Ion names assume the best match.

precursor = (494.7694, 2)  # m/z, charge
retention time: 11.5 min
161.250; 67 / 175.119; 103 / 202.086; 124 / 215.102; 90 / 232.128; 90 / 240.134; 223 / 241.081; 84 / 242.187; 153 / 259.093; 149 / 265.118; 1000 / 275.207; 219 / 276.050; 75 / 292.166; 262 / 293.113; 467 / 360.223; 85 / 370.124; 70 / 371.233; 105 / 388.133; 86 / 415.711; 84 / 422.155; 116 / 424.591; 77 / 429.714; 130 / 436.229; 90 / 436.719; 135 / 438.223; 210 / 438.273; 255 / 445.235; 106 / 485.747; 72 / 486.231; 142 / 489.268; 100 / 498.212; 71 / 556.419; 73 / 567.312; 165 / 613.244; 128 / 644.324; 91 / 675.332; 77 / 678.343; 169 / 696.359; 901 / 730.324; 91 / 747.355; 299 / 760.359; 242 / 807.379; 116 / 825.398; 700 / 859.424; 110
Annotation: y2-17 = 215.102; y2 = 232.128; b2 = 242.187; y3 = 360.223; b3 = 371.233; y7-17(2+) = 429.714; b7(2+) = 436.229; y7(2+) = 438.223; y4 = 489.268; y6-17 = 730.324; y6 = 747.355
Assignment: LKEEEKNV (99%)
Molecular formula: C42H73N11O16; Precursor error: +0.6 ppm; Explained intensity: 18%; Bonds covered: 7 of 7; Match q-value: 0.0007; From protein: HupH hydrogenase expression protein C-terminal domain-containing protein (aq_669, O66900); Position in protein: 124-131; Organism: Aquifex aeolicus; Observed mass: 987.524 Da; Residues the ladder does not order: none
Further peaks fit a co-eluting peptide: YEEEYKK [z=2] - y2 = 275.207; b2 = 293.113; b3 = 422.155; y3 = 438.273; y4 = 567.312; y5 = 696.359; y6 = 825.398

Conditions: The sample was sourced from Aquifex aeolicus. Conditions of this sample: strain: VF5; material: cells; medium: SME mineral medium with H2/CO2 and thiosulfate; time: late exponential phase; extract: soluble fraction. enzyme=trypsin. These are HCD spectra acquired on Q Exactive.